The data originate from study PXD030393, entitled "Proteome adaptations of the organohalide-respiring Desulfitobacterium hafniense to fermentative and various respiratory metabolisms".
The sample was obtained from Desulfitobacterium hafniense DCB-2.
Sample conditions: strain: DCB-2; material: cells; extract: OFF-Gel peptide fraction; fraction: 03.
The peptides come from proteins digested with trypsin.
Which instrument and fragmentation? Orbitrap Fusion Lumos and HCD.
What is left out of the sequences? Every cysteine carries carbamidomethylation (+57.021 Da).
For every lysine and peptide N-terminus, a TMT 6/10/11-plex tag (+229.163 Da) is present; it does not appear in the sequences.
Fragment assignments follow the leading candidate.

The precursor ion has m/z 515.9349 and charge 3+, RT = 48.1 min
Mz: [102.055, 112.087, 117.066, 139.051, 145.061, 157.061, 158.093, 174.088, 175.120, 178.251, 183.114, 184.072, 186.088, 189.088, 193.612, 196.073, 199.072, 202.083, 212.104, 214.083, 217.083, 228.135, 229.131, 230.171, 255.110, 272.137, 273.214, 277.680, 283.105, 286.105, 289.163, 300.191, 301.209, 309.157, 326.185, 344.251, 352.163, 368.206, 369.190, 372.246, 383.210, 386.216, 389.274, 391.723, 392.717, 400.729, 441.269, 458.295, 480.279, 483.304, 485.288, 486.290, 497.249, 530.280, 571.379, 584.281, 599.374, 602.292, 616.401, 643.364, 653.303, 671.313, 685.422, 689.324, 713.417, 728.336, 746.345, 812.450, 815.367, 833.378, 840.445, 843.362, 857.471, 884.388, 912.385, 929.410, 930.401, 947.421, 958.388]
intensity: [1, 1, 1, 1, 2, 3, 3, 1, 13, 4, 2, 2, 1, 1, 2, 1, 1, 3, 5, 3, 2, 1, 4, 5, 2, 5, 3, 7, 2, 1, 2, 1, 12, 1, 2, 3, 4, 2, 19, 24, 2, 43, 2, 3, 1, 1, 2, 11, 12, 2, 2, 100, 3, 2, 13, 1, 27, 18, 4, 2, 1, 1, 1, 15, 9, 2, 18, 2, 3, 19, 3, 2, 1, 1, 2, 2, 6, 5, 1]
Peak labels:
175.120: y1+ +R
289.163: y2+ +N
386.216: y3+ +P
193.612: y3++
602.292: y5+ +SE
689.324: y6+ +S
746.345: y7+ +G
833.378: y8+ +S
947.421: y9+ +N
301.209: b1+ +A
372.246: b2+ +A
486.290: b3+ +N
599.374: b4+ +I
713.417: b5+ +N
857.471: b7+ +SG
158.093: y1-NH3+
272.137: y2-NH3+
368.206: y3-H2O+
369.190: y3-NH3+
497.249: y4-H2O+
584.281: y5-H2O+
671.313: y6-H2O+
728.336: y7-H2O+
815.367: y8-H2O+
929.410: y9-H2O+
930.401: y9-NH3+
840.445: b7-NH3+
273.214: a1+
344.251: a2+
458.295: a3+
571.379: a4+
685.422: a5+
117.066: int(SG-CO)
145.061: int(SG)
174.088: int(NS-CO)
184.072: int(NS-H2O)
186.088: int(AN)
189.088: int(SE-CO)
199.072: int(SE-H2O)
202.083: int(NS)
212.104: int(PN)
217.083: int(SE)
228.135: int(NI)
102.055: E immonium
112.087: R-NH3 immonium
230.171: cleaved tag
Potential peptides: {"AANINSGSSEPNR": "near certain"}
PTMs: only the fixed ones
Formula: C59[13C]4H105N20[15N]O24
Matched intensity: 84%
Organism: Desulfitobacterium hafniense
Order not shown by the fragments: S9-E10